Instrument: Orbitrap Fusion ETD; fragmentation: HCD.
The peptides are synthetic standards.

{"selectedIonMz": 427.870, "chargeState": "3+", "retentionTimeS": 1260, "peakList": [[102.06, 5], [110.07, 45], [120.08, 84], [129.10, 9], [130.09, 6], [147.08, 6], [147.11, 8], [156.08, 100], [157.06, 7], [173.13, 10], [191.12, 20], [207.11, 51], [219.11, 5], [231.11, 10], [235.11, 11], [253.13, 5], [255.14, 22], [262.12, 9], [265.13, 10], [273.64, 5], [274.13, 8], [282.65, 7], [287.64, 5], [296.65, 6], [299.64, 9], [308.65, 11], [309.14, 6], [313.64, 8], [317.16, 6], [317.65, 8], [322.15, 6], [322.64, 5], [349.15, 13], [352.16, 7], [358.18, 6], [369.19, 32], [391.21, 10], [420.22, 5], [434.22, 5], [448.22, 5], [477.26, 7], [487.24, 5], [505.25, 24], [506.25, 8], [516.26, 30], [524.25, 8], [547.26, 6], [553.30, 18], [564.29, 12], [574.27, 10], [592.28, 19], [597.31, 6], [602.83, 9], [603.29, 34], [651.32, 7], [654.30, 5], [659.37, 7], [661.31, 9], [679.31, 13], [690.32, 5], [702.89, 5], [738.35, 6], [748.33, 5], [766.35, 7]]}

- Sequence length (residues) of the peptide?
  A total of 11 residues.

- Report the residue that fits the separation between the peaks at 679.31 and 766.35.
  With a residue mass of 87.03, serine (S) matches the gap of 87.04.

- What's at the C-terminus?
  Residue: histidine (H).

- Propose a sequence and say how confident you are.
  SFRNSSSFNVH
Match confidence: firm

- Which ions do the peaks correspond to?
  imm H at 110.07, imm F at 120.08, y1 at 156.08, a2 at 207.11, b2 at 235.11, b4++ at 253.13, y2 at 255.14, internal FN at 262.12, b5-H2O++ at 287.64, b5++ at 296.65, internal SFN at 349.15, y3-NH3 at 352.16, internal RNS at 358.18, y3 at 369.19, b3 at 391.21, internal SFNV at 448.22, a4 at 477.26, b4-H2O at 487.24, b4 at 505.25, b4 13C at 506.25, y4 at 516.26, y9++ at 524.25, a5 at 564.29, b5-H2O at 574.27, b5 at 592.28, y5 at 603.29, a6 at 651.32, b6-H2O at 661.31, b6 at 679.31, y6 at 690.32, a7 at 738.35, b7-H2O at 748.33, b7 at 766.35

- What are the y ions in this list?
  y1, y2, y3, y4, y5, y6 and y9.

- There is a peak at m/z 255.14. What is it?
  The peak at m/z 255.14 is y2: the last 2 residues (VH), charge 1+.